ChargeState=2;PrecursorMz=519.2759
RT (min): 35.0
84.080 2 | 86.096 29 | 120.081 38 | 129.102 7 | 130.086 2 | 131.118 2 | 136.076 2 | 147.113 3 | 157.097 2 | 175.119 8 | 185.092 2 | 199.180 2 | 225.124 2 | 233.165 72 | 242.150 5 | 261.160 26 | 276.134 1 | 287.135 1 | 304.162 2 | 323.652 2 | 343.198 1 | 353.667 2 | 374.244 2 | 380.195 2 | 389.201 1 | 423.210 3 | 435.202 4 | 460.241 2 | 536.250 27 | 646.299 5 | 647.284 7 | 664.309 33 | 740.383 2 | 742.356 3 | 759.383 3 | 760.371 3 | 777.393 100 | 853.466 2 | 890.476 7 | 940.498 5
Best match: FILQTMER (confidence 0.99)
Elemental formula: C46H76N12O13S | Theoretical neutral mass: 1036.5376 Da | Intensity explained: 89% | Backbone bonds with an ion: 7 of 7 | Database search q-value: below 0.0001 | Order not shown by the fragments: none
Peak identities: y1 = 175.119, y2 = 304.162, y3 = 435.202, y4 = 536.250, y5 = 664.309, y6 = 777.393, y6++ = 389.201, y7 = 890.476, b2 = 261.160, b3 = 374.244, y2-NH3 = 287.135, y5-H2O = 646.299, y5-NH3 = 647.284, y5-H2O++ = 323.652, y6-H2O = 759.383, y6-NH3 = 760.371, y6-H2O++ = 380.195, a2 = 233.165, internal-LQ = 242.150, internal-LQT = 343.198, imm(L/I) = 86.096, imm(F) = 120.081

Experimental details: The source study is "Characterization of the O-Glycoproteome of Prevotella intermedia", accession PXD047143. Sample source (organism): Prevotella intermedia ATCC 25611 = DSM 20706. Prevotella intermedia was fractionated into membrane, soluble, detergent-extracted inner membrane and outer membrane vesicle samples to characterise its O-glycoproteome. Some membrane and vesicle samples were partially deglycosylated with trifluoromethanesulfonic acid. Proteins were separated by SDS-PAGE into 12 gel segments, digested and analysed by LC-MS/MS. Conditions of this sample: strain: ATCC 25611. Protease used: trypsin. Acquisition was done on Orbitrap Fusion Lumos.